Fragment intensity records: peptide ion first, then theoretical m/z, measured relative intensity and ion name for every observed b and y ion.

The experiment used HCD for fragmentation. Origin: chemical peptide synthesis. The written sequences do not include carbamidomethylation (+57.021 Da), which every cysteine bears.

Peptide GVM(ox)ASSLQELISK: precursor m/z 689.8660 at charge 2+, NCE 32
<peaks>
- 147.11 / 1431 = y1
- 157.10 / 4980 = b2
- 234.14 / 7987 = y2
- 304.13 / 9999 = b3
- 347.23 / 3552 = y3
- 375.17 / 1533 = b4
- 415.75 / 104 = y7²⁺
- 460.31 / 2634 = y4
- 462.20 / 787 = b5
- 502.78 / 97 = y9²⁺
- 538.30 / 44 = y10²⁺
- 549.23 / 192 = b6
- 589.36 / 2337 = y5
- 611.82 / 1126 = y11²⁺
- 661.36 / 80 = y12²⁺
- 662.32 / 197 = b7
- 717.41 / 2585 = y6
- 790.38 / 102 = b8
- 830.50 / 2020 = y7
- 917.53 / 4790 = y8
- 919.42 / 213 = b9
- 1004.56 / 6625 = y9
- 1032.50 / 147 = b10
- 1075.60 / 5541 = y10
- 1145.59 / 46 = b11
- 1222.63 / 912 = y11
</peaks>

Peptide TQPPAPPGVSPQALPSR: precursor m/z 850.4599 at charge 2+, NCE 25
<peaks>
- 175.12 / 6 = y1
- 230.11 / 288 = b2
- 327.17 / 49 = b3
- 359.20 / 133 = y3
- 424.22 / 14 = b4
- 472.29 / 24 = y4
- 495.26 / 170 = b5
- 543.32 / 4 = y5
- 592.31 / 24 = b6
- 603.34 / 364 = y12²⁺
- 638.85 / 22 = y13²⁺
- 687.38 / 29 = y14²⁺
- 735.91 / 9999 = y15²⁺
- 768.44 / 42 = y7
- 799.94 / 12 = y16²⁺
- 845.45 / 39 = b9
- 855.47 / 80 = y8
- 932.48 / 18 = b10
- 954.54 / 6 = y9
- 1011.56 / 14 = y10
- 1108.61 / 52 = y11
- 1205.66 / 567 = y12
- 1228.63 / 16 = b13
- 1276.70 / 30 = y13
- 1341.72 / 67 = b14
- 1373.75 / 165 = y14
- 1470.81 / 193 = y15
</peaks>

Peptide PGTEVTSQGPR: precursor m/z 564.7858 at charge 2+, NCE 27
<peaks>
- 155.08 / 3259 = b2
- 256.13 / 2807 = b3
- 272.17 / 794 = y2
- 329.19 / 2116 = y3
- 385.17 / 5175 = b4
- 457.25 / 1442 = y4
- 484.24 / 4008 = b5
- 487.75 / 896 = y9²⁺
- 544.28 / 4187 = y5
- 585.29 / 1359 = b6
- 645.33 / 9999 = y6
- 672.32 / 602 = b7
- 744.40 / 7021 = y7
- 800.38 / 997 = b8
- 873.44 / 3198 = y8
- 974.49 / 3452 = y9
- 1031.51 / 5209 = y10
</peaks>

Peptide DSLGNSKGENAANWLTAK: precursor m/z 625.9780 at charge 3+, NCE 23
<peaks>
- 147.11 / 97 = y1
- 203.07 / 1229 = b2
- 218.15 / 231 = y2
- 316.15 / 404 = b3
- 319.20 / 536 = y3
- 366.71 / 112 = y6²⁺
- 373.17 / 379 = b4
- 402.22 / 104 = y7²⁺
- 432.28 / 331 = y4
- 444.71 / 76 = b9²⁺
- 494.76 / 240 = y9²⁺
- 501.73 / 500 = b10²⁺
- 537.25 / 842 = b11²⁺
- 559.29 / 136 = y10²⁺
- 572.77 / 341 = b12²⁺
- 618.36 / 620 = y5
- 651.84 / 96 = y12²⁺
- 695.36 / 734 = y13²⁺
- 722.83 / 93 = b14²⁺
- 732.40 / 1803 = y6
- 752.38 / 1700 = y14²⁺
- 759.36 / 88 = b8
- 780.89 / 9999 = y15²⁺
- 803.44 / 1649 = y7
- 837.43 / 2910 = y16²⁺
- 874.48 / 412 = y8
- 888.41 / 268 = b9
- 988.52 / 125 = y9
- 1174.59 / 242 = y11
</peaks>

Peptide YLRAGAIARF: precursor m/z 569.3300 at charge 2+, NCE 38
<peaks>
- 166.09 / 4099 = y1
- 277.15 / 2915 = b2
- 316.68 / 168 = b6²⁺
- 322.19 / 908 = y2
- 373.22 / 469 = b7²⁺
- 393.22 / 1003 = y3
- 431.26 / 1727 = y8²⁺
- 433.26 / 2942 = b3
- 486.79 / 4948 = b9²⁺
- 487.80 / 1795 = y9²⁺
- 504.29 / 512 = b4
- 506.31 / 924 = y4
- 561.31 / 1553 = b5
- 577.35 / 1080 = y5
- 632.35 / 6752 = b6
- 634.37 / 5278 = y6
- 705.40 / 9999 = y7
- 745.44 / 5873 = b7
- 816.47 / 4372 = b8
</peaks>

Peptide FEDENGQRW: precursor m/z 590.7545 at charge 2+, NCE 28
<peaks>
- 205.10 / 612 = y1
- 277.12 / 4853 = b2
- 330.66 / 37 = y5²⁺
- 361.20 / 1183 = y2
- 392.15 / 1794 = b3
- 395.19 / 16 = y6²⁺
- 452.70 / 138 = y7²⁺
- 488.71 / 407 = b8²⁺
- 489.26 / 561 = y3
- 517.22 / 177 = y8²⁺
- 521.19 / 567 = b4
- 546.28 / 2534 = y4
- 635.23 / 210 = b5
- 660.32 / 3012 = y5
- 692.25 / 104 = b6
- 789.36 / 2019 = y6
- 820.31 / 61 = b7
- 904.39 / 9999 = y7
- 976.41 / 487 = b8
- 1033.43 / 1911 = y8
</peaks>

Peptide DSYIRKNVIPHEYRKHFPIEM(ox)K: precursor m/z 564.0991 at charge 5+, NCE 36
<peaks>
- 147.11 / 9999 = y1
- 203.07 / 5200 = b2
- 294.15 / 6220 = y2
- 317.17 / 7226 = y5²⁺
- 326.18 / 432 = b8³⁺
- 366.13 / 785 = b3
- 382.21 / 488 = b6²⁺
- 390.70 / 1060 = y6²⁺
- 423.19 / 2469 = y3
- 439.23 / 1166 = b7²⁺
- 459.23 / 355 = y7²⁺
- 488.76 / 1310 = b8²⁺
- 523.28 / 2600 = y8²⁺
- 536.27 / 3484 = y4
- 539.28 / 559 = b13³⁺
- 544.28 / 2595 = y12³⁺
- 545.31 / 1393 = b9²⁺
- 576.63 / 7143 = y13³⁺
- 601.33 / 914 = y9²⁺
- 633.33 / 8324 = y5
- 682.86 / 1040 = y10²⁺
- 747.38 / 2411 = y11²⁺
- 763.41 / 1527 = b6
- 780.40 / 1003 = y6
- 815.91 / 1977 = y12²⁺
- 864.44 / 6640 = y13²⁺
- 1089.61 / 625 = b9
</peaks>

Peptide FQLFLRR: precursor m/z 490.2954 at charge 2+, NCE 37
<peaks>
- 175.12 / 9999 = y1
- 276.13 / 9047 = b2
- 296.19 / 682 = y4²⁺
- 331.22 / 617 = y2
- 352.73 / 1527 = y5²⁺
- 389.22 / 2159 = b3
- 416.76 / 3496 = y6²⁺
- 444.30 / 674 = y3
- 536.29 / 212 = b4
- 591.37 / 2168 = y4
- 649.37 / 204 = b5
- 704.46 / 3008 = y5
- 805.47 / 989 = b6
- 832.52 / 482 = y6
</peaks>

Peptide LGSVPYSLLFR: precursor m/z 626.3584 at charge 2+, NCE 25
<peaks>
- 171.11 / 306 = b2
- 175.12 / 90 = y1
- 258.14 / 1083 = b3
- 322.19 / 120 = y2
- 357.21 / 1255 = b4
- 435.27 / 147 = y3
- 448.26 / 2376 = y7²⁺
- 454.27 / 57 = b5
- 497.79 / 364 = y8²⁺
- 541.31 / 36 = y9²⁺
- 548.36 / 107 = y4
- 569.82 / 31 = y10²⁺
- 635.39 / 245 = y5
- 704.36 / 13 = b7
- 798.45 / 292 = y6
- 817.45 / 13 = b8
- 895.50 / 9999 = y7
- 994.57 / 182 = y8
- 1081.60 / 227 = y9
- 1138.63 / 311 = y10
</peaks>

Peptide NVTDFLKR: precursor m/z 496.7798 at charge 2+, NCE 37
<peaks>
- 175.12 / 3366 = y1
- 214.12 / 1644 = b2
- 282.19 / 469 = y4²⁺
- 303.21 / 709 = y2
- 315.17 / 256 = b3
- 339.70 / 260 = y5²⁺
- 390.22 / 925 = y6²⁺
- 416.30 / 940 = y3
- 430.19 / 61 = b4
- 439.76 / 245 = y7²⁺
- 563.37 / 4987 = y4
- 678.39 / 2773 = y5
- 779.44 / 9999 = y6
- 878.51 / 279 = y7
</peaks>

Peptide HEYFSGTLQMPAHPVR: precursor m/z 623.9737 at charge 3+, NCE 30
<peaks>
- 175.12 / 603 = y1
- 254.65 / 848 = y4²⁺
- 267.11 / 2109 = b2
- 338.70 / 2223 = y6²⁺
- 371.24 / 2312 = y3
- 404.22 / 635 = y7²⁺
- 411.67 / 516 = b7²⁺
- 430.17 / 470 = b3
- 468.22 / 451 = b8²⁺
- 508.30 / 939 = y4
- 524.79 / 90 = y9²⁺
- 532.25 / 124 = b9²⁺
- 575.31 / 94 = y10²⁺
- 577.24 / 370 = b4
- 579.34 / 768 = y5
- 603.82 / 287 = y11²⁺
- 647.34 / 360 = y12²⁺
- 664.27 / 312 = b5
- 676.39 / 9999 = y6
- 720.87 / 278 = y13²⁺
- 802.41 / 541 = y14²⁺
- 807.43 / 2690 = y7
- 822.34 / 2541 = b7
- 866.93 / 141 = y15²⁺
- 1048.57 / 286 = y9
- 1063.48 / 1742 = b9
- 1194.52 / 511 = b10
- 1206.64 / 103 = y11
- 1293.67 / 136 = y12
- 1362.61 / 170 = b12
</peaks>

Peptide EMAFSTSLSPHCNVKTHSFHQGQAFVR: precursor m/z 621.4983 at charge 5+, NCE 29
<peaks>
- 175.12 / 1417 = y1
- 261.09 / 2834 = b2
- 274.19 / 272 = y2
- 332.13 / 983 = b3
- 403.22 / 265 = y7²⁺
- 421.26 / 563 = y3
- 438.55 / 381 = y11³⁺
- 471.75 / 1385 = y8²⁺
- 492.29 / 848 = y4
- 545.28 / 564 = y9²⁺
- 588.80 / 1743 = y10²⁺
- 639.32 / 1423 = y16³⁺
- 657.33 / 5971 = y11²⁺
- 677.37 / 3130 = y6
- 685.00 / 5136 = y17³⁺
- 707.85 / 1733 = y12²⁺
- 717.35 / 9999 = y18³⁺
- 746.36 / 6723 = y19³⁺
- 771.90 / 1366 = y13²⁺
- 784.06 / 2690 = y20³⁺
- 805.43 / 1373 = y7
- 813.07 / 7807 = y21³⁺
- 846.75 / 2868 = y22³⁺
- 875.76 / 4160 = y23³⁺
- 878.46 / 737 = y15²⁺
- 942.49 / 591 = y8
- 958.47 / 1000 = y16²⁺
- 1075.53 / 997 = y18²⁺
- 1119.04 / 396 = y19²⁺
</peaks>